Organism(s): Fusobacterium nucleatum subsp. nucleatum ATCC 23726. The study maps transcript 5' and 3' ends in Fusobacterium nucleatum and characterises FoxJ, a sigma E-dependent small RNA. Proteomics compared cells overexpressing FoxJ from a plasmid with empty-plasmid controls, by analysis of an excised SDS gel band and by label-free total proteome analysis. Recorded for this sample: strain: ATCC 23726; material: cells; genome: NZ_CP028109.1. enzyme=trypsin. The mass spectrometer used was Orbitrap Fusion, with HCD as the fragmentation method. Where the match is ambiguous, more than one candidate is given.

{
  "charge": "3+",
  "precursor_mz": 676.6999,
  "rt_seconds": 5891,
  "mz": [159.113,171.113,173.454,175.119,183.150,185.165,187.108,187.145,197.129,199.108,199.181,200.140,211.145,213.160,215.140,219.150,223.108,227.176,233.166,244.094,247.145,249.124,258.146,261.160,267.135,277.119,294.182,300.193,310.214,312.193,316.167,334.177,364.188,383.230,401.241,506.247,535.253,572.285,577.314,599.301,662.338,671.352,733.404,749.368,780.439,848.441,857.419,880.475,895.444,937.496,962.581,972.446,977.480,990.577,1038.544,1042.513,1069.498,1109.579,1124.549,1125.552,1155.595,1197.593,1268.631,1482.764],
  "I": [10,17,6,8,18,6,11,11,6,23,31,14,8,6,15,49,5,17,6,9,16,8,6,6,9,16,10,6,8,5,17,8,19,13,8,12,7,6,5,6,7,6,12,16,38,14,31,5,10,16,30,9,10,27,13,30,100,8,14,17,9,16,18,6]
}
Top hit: FVSVITLAKPN(+0.98)GEVYSFR (confidence 99%)
Mods: deamidation on N11 | Calculated mass: 2027.0728 Da | Precursor mass error: +2.5 ppm | Cleavages seen: 11 of 17 | Source protein: Multifunctional fusion protein (rph, D5RCS6) | Protein's organism: Fusobacterium nucleatum | Order not shown by the fragments: F1-V2, V4-I5, T6-L7, G12-E13, Y15-F17
Annotation: 1069.498: y9; 219.150: a2; 857.419: y7; 1268.631: y11; 316.167: b3-H2O; 247.145: b2; 1197.593: y10; 972.446: y8; 175.119: y1; 401.241: internal SVIT; 334.177: b3; 535.253: y9++; 599.301: y10++; 1482.764: y13; 572.285: y4; 671.352: y5; 300.193: internal SVI